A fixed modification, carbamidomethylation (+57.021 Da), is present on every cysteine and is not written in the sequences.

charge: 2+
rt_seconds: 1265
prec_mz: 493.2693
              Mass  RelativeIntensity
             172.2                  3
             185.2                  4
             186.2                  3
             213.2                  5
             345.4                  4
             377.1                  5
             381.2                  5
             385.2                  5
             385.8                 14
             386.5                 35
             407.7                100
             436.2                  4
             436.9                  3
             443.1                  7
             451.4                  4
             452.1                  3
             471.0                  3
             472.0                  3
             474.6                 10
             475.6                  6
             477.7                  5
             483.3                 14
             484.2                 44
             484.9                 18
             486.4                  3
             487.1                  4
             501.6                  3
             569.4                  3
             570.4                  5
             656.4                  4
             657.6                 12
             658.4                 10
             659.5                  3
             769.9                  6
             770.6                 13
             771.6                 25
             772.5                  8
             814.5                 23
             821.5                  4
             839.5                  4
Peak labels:
y7	814.5
y7^2+	407.7
b2 +GN	172.2
b8	839.5
b8-18	821.5
parent-18^2+	484.2
Candidates, best first:
#1 GNPQDLITK [probable]
Mods: none
Formula: C42H72N12O15
Monoisotopic mass: 984.5240 Da
Mass error: +0.0 ppm
Share of listed intensity explained: 41%
Observed mass: 984.524 Da
Order not fixed by the main ion series: G1-N2, P3-T8

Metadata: Sample details: organism: Glycine max. The enzyme used for digestion was trypsin. Run on LTQ Orbitrap. Fragment tolerance: 0.5 m/z.